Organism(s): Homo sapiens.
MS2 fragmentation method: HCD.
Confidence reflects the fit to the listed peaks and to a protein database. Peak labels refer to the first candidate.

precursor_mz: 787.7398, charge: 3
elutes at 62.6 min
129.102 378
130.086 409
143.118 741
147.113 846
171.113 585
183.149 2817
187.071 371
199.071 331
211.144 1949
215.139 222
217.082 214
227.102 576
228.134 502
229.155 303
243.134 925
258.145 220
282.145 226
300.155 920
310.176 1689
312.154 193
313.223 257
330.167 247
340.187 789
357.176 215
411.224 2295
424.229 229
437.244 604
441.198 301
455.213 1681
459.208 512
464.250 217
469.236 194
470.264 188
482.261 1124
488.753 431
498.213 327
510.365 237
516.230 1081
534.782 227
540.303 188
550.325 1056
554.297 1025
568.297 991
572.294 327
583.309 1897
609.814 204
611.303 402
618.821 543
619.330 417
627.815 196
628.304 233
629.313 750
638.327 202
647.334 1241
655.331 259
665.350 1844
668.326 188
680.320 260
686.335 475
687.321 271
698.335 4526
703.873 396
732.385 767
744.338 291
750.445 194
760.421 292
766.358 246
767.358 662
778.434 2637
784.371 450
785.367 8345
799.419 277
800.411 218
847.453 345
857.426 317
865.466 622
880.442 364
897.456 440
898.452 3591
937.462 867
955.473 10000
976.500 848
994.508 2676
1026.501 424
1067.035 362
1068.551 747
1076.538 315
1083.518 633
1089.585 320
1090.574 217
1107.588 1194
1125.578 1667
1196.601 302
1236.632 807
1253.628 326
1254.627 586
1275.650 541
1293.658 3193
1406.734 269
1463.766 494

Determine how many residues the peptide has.
It contains 22 residues.

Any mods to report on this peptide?
No reportable modification.

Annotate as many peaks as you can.
y1 +K = 147.11, y2 +Y = 310.18, y3 +T = 411.22, y4 +A = 482.26, y5 +T = 583.31, y6 +D = 698.34, y7 +S = 785.37, y8 +L = 898.45, y9 +G = 955.47, y10 +L = 1068.55, y10 2+ = 534.78, y11 +G = 1125.58, y12 +E = 1254.63, y12 2+ = 627.82, b2 +PI = 211.14, b4 +PE = 437.24, b5 +L = 550.33, b6 +D = 665.35, b7 +L = 778.43, b8 +S = 865.47, b9 +E = 994.51, b10 +L = 1107.59, b11 +E = 1236.63, b12 +G = 1293.66, b13 +L = 1406.73, b14 +G = 1463.77, y1-H2O = 129.10, y1-NH3 = 130.09, y4-H2O = 464.25, y6-H2O = 680.32, y7-H2O = 767.36, y8-H2O = 880.44, y9-H2O = 937.46, y9-H2O 2+ = 469.24, y20-H2O 2+ = 1067.04, b6-H2O = 647.33, b7-H2O = 760.42, b8-H2O = 847.45, b9-H2O = 976.50, b10-H2O = 1089.59, b12-H2O = 1275.65, a2 = 183.15, int(GL-CO) = 143.12, int(GL) = 171.11, int(EG) = 187.07, int(SE-H2O) = 199.07, int(EL-CO) = 215.14, int(SE) = 217.08, int(PE) = 227.10, int(GLG) = 228.13, int(EL) = 243.13, int(GLS) = 258.15, int(LEG-H2O) = 282.15, int(LEG) = 300.16, int(LSE-H2O) = 312.15, int(LSE) = 330.17, int(IPE) = 340.19, int(EGLG) = 357.18, int(PELD) = 455.21, int(SELE) = 459.21, int(PELDL) = 568.30, int(PELDLS) = 655.33

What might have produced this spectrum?
PIPELDLSELEGLGLSDTATYK
Reliability: very strong, 99%

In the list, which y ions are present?
y1, y2, y3, y4, y5, y6, y7, y8, y9, y10, y11 and y12.

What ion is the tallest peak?
It is y9 at m/z 955.473: the last 9 residues (GLSDTATYK), charge 1+.

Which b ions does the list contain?
b2, b4, b5, b6, b7, b8, b9, b10, b11, b12, b13 and b14.

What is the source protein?
Protein AF1q (MLLT11, Q13015), residues 18 to 39.